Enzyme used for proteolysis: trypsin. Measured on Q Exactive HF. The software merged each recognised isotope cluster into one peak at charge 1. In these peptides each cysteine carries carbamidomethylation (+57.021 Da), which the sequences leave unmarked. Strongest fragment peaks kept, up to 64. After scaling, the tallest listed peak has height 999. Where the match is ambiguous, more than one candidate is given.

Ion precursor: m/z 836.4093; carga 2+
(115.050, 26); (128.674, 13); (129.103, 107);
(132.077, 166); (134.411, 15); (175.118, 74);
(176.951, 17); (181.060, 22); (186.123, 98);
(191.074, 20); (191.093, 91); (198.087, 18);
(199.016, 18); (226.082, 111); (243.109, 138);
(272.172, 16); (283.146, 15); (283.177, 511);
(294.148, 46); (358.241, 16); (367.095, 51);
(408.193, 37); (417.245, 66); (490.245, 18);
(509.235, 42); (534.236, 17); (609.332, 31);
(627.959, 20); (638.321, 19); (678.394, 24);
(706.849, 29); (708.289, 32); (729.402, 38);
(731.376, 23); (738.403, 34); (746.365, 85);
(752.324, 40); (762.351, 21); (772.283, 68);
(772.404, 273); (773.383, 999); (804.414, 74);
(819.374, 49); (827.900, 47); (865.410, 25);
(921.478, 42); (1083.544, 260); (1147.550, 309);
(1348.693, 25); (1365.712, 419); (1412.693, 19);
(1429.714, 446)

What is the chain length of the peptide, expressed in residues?
The peptide is 15 residues long.

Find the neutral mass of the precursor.
In daltons, 1670.804, from (m/z − 1.00728) × 2.

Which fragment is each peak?
294.15: y2 +M(ox)K, 408.19: y3 +N, 509.24: y4 +T, 752.32: y6 +NE, 865.41: y7 +I, 1147.55: y10 +PNA, 638.32: y11^2+ +K, 1429.71: y13 +PG, 243.11: b2 +NQ, 129.10: y1-H2O, 1083.54: y10-CH4SO, 1365.71: y13-CH4SO, 1412.69: y13-NH3, 706.85: y13-NH3^2+, 226.08: b2-NH3, 804.41: precursor-CH4SO^2+, 827.90: precursor-NH3^2+, 283.18: int. PGK

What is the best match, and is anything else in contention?
NQPGKPNAINETNM(ox)K [secure]

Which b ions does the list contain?
b2.

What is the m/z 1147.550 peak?
At m/z 1147.550 the ion is y10, which denotes the last 10 residues (PNAINETNMK), charge 1+.

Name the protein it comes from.
Protein translocase subunit SecD (secD, A0ABY3ZA68), residues 61 to 75.

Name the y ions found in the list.
y2, y3, y4, y6, y7, y10, y11 and y13.